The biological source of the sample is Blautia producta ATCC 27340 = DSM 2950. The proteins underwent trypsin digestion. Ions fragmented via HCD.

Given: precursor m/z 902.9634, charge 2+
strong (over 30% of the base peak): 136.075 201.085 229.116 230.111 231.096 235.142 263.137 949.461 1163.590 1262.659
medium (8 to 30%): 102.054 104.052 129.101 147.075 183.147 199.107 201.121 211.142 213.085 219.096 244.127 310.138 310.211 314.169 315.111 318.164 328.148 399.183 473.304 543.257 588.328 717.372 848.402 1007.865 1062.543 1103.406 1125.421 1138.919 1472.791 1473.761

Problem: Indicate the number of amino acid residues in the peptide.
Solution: It has 17 residues.

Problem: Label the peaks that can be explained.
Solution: 102.054 imm. E | 104.052 imm. M | 129.101 y1-18 | 310.211 internal-PIV | 315.111 b3-18 | 473.304 y5 | 543.257 b5 | 588.328 y6 | 717.372 y7 | 949.461 y9 | 1062.543 y10 | 1163.590 y11 | 1262.659 y12 | 1472.791 y14

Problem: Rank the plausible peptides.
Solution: MSNPIVTITMEDGGVIK
Reliability: almost certain, 99%
Alternatives: none

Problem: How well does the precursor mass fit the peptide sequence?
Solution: A theoretical m/z of 902.9628 puts the error at +0.7 ppm.